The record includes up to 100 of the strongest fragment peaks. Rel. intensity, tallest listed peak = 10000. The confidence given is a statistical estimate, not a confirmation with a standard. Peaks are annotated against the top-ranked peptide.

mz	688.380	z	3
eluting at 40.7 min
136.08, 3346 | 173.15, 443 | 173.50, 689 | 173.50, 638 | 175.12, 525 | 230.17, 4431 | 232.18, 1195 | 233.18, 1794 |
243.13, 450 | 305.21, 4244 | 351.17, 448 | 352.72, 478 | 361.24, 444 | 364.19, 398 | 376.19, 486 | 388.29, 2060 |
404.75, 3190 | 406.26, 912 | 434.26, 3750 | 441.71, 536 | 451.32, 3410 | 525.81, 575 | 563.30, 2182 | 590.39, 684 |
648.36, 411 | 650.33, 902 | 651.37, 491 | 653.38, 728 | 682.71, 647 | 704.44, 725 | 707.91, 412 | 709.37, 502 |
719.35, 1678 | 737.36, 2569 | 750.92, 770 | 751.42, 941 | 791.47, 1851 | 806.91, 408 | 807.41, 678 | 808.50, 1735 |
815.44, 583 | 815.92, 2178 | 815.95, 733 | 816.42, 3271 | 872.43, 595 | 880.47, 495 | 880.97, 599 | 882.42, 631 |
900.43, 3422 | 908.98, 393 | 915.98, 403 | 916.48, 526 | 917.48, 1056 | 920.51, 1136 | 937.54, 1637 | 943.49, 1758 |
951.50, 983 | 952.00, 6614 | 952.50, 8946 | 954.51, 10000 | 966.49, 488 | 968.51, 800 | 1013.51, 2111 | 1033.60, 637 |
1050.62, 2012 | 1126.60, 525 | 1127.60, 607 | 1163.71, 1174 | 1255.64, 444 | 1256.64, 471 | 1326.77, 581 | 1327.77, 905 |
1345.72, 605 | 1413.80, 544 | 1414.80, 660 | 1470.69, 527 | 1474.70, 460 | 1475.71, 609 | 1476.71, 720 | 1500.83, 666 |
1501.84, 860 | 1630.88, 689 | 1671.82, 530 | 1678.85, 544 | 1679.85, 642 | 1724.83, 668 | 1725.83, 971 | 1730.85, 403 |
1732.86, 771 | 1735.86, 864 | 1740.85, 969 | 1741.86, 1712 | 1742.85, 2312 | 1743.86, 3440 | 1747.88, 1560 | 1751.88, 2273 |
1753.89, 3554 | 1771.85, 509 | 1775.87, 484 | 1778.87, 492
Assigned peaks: {"y1+ +K[TMTpro]": 451.32, "y3++ +NR": 361.24, "y4+ +S": 808.50, "y4++": 404.75, "y5+ +E": 937.54, "y6+ +L": 1050.62, "y6++": 525.81, "y7+ +L": 1163.71, "y8+ +Y": 1326.77, "y9+ +S": 1413.80, "y10+ +S": 1500.83, "y10++": 750.92, "y11++ +E": 815.44, "b1+ +[TMTpro]-E": 434.26, "b2+ +E": 563.30, "b3+ +S": 650.33, "b4+ +S": 737.36, "b5+ +Y": 900.43, "b6+ +L": 1013.51, "b7+ +L": 1126.60, "b8+ +E": 1255.64, "b11++ +SNR": 806.91, "y2-NH3+": 590.39, "y3-NH3+": 704.44, "y3-NH3++": 352.72, "y4-NH3+": 791.47, "y5-NH3+": 920.51, "y6-NH3+": 1033.60, "b4-H2O+": 719.35, "b5-H2O+": 882.42, "a1+": 406.26, "a4+": 709.37, "a5+": 872.43, "prec-NH3+++": 682.71, "int. SYL": 364.19, "imm(Y)": 136.08, "cleaved tag": 305.21, "y10++ isotope": 751.42, "b11++ isotope": 807.41, "y11++ isotope": 815.95, "b7+ isotope": 1127.60, "b8+ isotope": 1256.64, "y8+ isotope": 1327.77, "y9+ isotope": 1414.80, "y10+ isotope": 1501.84}
Best hit: [TMTpro]-EESSYLLESNRK[TMTpro] [near certain, 99%]
Calculated mass: 2062.1192 Da
Bonds covered: 10 of 11
From protein: Protein RUFY3 (Rufy3, Q5FVJ0)
Protein positions: 318-329
Residues whose order the peaks leave open: N10-R11

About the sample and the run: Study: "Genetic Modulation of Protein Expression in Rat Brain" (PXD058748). The biological source of the sample is Rattus norvegicus. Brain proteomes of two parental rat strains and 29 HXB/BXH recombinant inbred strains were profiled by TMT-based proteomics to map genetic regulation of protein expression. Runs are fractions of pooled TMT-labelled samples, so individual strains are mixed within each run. Experimental condition: material: whole brain. Enzymatic digestion was performed using trypsin. The mass spectrometer used was Orbitrap Fusion, with HCD as the fragmentation method.